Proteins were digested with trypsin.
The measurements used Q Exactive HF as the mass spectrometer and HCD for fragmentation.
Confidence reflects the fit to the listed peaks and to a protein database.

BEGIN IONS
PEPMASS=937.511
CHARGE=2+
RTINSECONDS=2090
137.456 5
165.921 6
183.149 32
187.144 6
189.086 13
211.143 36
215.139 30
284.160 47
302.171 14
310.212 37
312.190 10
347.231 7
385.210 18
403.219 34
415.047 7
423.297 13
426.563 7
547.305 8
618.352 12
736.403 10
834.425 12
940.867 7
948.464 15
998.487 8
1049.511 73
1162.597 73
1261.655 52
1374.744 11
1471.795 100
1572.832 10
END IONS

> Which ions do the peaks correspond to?
  347.231 y_3 +SIK
  547.305 y_5 +AE
  618.352 y_6 +A
  834.425 y_8 +TD
  948.464 y_9 +N
  1049.511 y_10 +T
  1162.597 y_11 +I
  1261.655 y_12 +V
  1374.744 y_13 +I
  1471.795 y_14 +P
  736.403 y_14(2+)
  1572.832 y_15 +T
  189.086 b_2 +ST
  302.171 b_3 +I
  403.219 b_4 +T
  284.160 b_3-H2O
  385.210 b_4-H2O
  183.149 int. PI-CO
  187.144 int. TI-CO
  211.143 int. PI
  215.139 int. TI
  310.212 int. PIV
  312.190 int. ITP
  423.297 int. PIVI

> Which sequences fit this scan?
- STITPIVITNTDAAESIK (very strong, 99%)

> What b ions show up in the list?
b2, b3 and b4.

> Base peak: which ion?
m/z 1471.795 is identified as y_14, representing the last 14 residues (PIVITNTDAAESIK), charge 1+.